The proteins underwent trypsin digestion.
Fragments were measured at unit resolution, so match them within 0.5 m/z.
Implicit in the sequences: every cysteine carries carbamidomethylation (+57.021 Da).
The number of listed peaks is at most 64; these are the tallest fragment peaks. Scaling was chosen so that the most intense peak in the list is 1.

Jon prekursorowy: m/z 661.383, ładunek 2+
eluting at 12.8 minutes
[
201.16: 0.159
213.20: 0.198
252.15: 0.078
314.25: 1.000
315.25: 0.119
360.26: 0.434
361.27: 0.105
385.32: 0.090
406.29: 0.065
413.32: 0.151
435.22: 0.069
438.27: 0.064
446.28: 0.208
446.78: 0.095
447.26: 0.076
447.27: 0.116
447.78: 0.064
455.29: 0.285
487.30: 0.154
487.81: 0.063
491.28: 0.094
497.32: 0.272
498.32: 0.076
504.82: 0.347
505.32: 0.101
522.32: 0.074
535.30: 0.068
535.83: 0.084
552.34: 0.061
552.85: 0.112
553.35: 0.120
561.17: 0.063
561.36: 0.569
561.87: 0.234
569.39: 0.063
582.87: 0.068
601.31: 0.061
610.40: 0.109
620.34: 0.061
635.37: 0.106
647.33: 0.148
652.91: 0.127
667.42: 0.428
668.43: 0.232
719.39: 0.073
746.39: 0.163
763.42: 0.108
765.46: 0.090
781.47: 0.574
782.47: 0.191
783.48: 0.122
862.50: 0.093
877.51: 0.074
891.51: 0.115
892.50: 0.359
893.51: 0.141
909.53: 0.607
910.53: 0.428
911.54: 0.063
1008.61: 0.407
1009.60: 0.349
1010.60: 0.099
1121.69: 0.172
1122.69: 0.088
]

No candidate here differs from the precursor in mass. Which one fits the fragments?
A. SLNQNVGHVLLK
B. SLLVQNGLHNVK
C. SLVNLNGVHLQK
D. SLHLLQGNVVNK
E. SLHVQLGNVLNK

The answer is B. Series b and y, matched ions: 5 for A, 14 for B, 3 for C, 5 for D and 3 for E.

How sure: very high
Peak assignments: b2+ at 201.16, b3+ at 314.25, y3+ at 360.26, y3+ M+1 at 361.27, a4+ at 385.32, b4+ at 413.32, y8++ at 455.29, y4+ at 497.32, y4+ M+1 at 498.32, y9++ at 504.82, y10++ at 561.36, y5+ at 610.40, y6+ at 667.42, y6+ M+1 at 668.43, y7-H2O+ at 763.42, y7+ at 781.47, y7+ M+1 at 782.47, y8-H2O+ at 891.51, y8-NH3+ at 892.50, y8-NH3+ M+1 at 893.51, y8+ at 909.53, y8+ M+1 at 910.53, y9+ at 1008.61, y10+ at 1121.69, y10+ M+1 at 1122.69